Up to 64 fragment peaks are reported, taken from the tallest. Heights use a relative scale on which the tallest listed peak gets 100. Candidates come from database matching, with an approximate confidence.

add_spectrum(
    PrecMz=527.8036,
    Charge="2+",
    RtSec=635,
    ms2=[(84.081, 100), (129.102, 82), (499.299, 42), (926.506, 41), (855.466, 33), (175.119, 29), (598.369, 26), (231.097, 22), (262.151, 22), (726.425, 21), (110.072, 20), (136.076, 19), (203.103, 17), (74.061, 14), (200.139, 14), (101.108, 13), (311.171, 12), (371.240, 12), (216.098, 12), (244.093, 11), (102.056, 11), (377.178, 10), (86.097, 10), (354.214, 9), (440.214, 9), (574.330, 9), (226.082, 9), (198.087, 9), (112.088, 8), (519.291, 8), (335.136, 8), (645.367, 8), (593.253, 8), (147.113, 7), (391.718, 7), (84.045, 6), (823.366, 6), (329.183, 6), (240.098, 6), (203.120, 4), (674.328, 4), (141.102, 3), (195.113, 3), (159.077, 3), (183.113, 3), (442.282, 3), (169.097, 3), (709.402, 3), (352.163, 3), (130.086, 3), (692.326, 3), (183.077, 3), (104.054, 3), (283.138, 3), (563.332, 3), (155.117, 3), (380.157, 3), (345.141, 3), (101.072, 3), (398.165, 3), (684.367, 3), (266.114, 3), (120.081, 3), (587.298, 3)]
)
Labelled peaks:
| m/z | ion |
|---|---|
| 175.119 | y1 |
| 371.240 | y3 |
| 442.282 | y4 |
| 499.299 | y5 |
| 598.369 | y6 |
| 726.425 | y7 |
| 855.466 | y8 |
| 926.506 | y9 |
| 200.139 | b2 |
| 329.183 | b3 |
| 684.367 | b7 |
| 354.214 | y3-NH3 |
| 709.402 | y7-NH3 |
| 183.113 | b2-NH3 |
| 311.171 | b3-H2O |
| 440.214 | b4-NH3 |
| 101.108 | a1 |
| 519.291 | prec-NH3^2 |
| 84.045 | imm E-H2O |
| 84.081 | imm K-NH3 |
| 101.072 | imm Q |
| 102.056 | imm E |
| 112.088 | imm R-NH3 |
Plausible peptides:
* KAEQVGAPVR - high
Mods: none | Elemental formula: C45H79N15O14 | Monoisotopic mass: 1053.5931 Da | Intensity explained: 53% | Protein: Dihydrofolate synthase/folylpolyglutamate synthase (folC, Q1D8V1) | Residues: 186-195 | Species: Myxococcus xanthus | Precursor neutral mass: 1053.593 Da | Residues the ladder does not order: P8-V9

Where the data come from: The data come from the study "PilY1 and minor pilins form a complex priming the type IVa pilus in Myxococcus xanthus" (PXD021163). Biological source: Myxococcus xanthus DK 1622. Conditions of this sample: strain: DK1622 derivative. The enzyme used for digestion was trypsin. Note that the instrument was Q Exactive.